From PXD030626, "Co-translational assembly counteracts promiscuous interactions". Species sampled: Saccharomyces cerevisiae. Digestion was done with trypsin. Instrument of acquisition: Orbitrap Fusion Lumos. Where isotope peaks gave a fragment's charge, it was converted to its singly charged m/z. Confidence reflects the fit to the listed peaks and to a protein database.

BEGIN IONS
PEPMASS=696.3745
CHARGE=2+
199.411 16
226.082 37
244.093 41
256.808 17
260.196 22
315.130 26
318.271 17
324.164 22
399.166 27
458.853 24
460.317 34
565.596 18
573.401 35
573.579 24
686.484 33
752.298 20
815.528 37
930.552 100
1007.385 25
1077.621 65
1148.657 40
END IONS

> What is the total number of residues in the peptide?
The peptide is 12 residues long.

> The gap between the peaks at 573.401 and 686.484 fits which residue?
The match is leucine or isoleucine (L/I): gap 113.083, residue mass 113.084.

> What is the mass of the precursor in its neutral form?
Taking the proton mass 1.00728 off the m/z and then multiplying by 2 gives 1390.734 Da.

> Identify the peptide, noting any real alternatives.
1. ENAFDEIISILK | 99%

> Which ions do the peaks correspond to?
260.20: y2, 460.32: y4, 573.40: y5, 686.48: y6, 815.53: y7, 930.55: y8, 1077.62: y9, 1148.66: y10, 244.09: b2, 315.13: b3, 226.08: b2-H2O

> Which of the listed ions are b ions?
b2 and b3.

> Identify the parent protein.
Regulatory protein SWI4 (SWI4, P25302), residues 570 to 581.